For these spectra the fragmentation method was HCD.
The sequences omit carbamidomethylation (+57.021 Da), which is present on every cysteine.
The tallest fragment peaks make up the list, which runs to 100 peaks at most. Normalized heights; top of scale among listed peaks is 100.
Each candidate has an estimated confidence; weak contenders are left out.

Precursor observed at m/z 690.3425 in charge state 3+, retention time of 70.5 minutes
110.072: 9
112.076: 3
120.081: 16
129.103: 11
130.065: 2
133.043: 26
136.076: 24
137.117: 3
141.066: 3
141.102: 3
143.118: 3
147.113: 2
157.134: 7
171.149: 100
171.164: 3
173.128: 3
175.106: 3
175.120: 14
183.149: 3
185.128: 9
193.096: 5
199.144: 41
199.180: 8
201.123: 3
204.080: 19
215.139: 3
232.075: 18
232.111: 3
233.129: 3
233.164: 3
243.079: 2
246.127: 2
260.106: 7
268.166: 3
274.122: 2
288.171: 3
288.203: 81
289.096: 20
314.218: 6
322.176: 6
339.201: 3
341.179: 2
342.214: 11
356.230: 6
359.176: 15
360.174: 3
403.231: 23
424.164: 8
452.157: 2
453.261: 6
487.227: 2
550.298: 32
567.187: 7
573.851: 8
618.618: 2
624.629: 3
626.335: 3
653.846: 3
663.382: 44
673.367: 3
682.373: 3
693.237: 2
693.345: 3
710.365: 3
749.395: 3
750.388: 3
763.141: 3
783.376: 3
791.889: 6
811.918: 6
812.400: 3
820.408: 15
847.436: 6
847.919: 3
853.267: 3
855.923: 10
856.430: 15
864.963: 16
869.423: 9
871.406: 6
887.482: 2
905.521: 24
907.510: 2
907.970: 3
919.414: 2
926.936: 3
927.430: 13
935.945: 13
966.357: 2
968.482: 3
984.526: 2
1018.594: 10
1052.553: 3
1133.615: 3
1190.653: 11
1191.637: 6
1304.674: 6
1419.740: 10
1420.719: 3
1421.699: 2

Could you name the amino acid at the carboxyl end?
The residue is asparagine (N).

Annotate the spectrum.
905.52 y7, 453.26 y7^2, 1018.59 y8 +I, 1133.62 y9 +D, 1190.65 y10 +G, 1304.67 y11 +N, 1419.74 y12 +D, 710.37 y12^2, 791.89 y13^2 +Y, 820.41 y14^2 +G, 855.92 y15^2 +A, 935.95 y16^2 +C, 199.14 b2 +VV, 359.18 b3 +C, 487.23 b5 +AG, 783.38 y13-17^2, 926.94 y16-18^2, 927.43 y16-17^2, 171.15 a2, 289.10 internal-CAG, 452.16 internal-CAGY, 120.08 F immonium, 133.04 C(cam) immonium, 136.08 Y immonium, 856.43 y15^2+i

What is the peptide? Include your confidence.
VVCAGYDNGDIKLFDLRN, probability 99%

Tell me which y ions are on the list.
y7, y8, y9, y10, y11, y12, y13, y14, y15 and y16.

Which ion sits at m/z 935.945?
The ion at m/z 935.945 is y16^2, corresponding to the last 16 residues (CAGYDNGDIKLFDLRN), charge 2+.

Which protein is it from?
Dynein axonemal assembly factor 10 (DNAAF10, Q96MX6), residues 182 to 199.